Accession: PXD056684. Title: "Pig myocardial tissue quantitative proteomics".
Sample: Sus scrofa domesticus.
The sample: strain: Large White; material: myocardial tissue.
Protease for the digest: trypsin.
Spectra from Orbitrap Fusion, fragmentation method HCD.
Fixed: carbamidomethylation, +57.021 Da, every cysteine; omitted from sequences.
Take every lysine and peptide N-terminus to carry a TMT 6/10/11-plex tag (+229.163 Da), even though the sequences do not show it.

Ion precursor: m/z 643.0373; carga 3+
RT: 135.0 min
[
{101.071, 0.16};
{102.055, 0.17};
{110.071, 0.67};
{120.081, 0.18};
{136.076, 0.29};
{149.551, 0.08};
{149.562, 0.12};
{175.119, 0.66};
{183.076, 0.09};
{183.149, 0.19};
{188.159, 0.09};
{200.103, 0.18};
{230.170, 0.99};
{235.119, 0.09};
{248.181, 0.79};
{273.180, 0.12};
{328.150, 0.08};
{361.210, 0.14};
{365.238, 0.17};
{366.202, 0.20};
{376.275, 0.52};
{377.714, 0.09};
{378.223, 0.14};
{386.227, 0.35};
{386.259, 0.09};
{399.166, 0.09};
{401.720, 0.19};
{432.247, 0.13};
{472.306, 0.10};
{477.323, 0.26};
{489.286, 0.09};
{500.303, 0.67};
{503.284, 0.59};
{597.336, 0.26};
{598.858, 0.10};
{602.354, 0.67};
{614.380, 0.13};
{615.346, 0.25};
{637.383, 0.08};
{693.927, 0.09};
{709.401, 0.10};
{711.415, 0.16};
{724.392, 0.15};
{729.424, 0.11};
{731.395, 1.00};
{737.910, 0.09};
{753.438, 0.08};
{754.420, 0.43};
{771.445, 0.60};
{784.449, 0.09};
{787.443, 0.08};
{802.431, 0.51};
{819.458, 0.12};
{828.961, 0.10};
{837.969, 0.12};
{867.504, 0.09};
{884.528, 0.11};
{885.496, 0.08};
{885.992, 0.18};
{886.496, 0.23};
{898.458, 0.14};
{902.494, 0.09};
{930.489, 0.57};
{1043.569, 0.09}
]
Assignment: MAAVEAQLLPETLRR
Confidence: 99%
Also possible: none in contention
Chemical formula: C81[13C]4H148N23[15N]O24S | Calculated monoisotopic mass: 1926.0924 Da | Precursor mass error: -1.2 ppm | Matched intensity: 53% | Bonds covered: 11 of 14 | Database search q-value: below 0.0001 | Order taken from the database: P10-E11, T12-R14
Annotated peaks: y1 (175.119), y4²⁺ (273.180), y6 (771.445), y6²⁺ (386.227), y7 (884.528), y10²⁺ (598.858), b1 (361.210), b2 (432.247), b3 (503.284), b4 (602.354), b5 (731.395), b6 (802.431), b7 (930.489), b8 (1043.569), y6-H2O (753.438), y6-NH3 (754.420), y6-NH3²⁺ (377.714), y7-NH3 (867.504), a7 (902.494), internal AQ (200.103), internal PET (328.150), internal PETLR (597.336), imm(Q) (101.071), imm(E) (102.055), whole tag (230.170)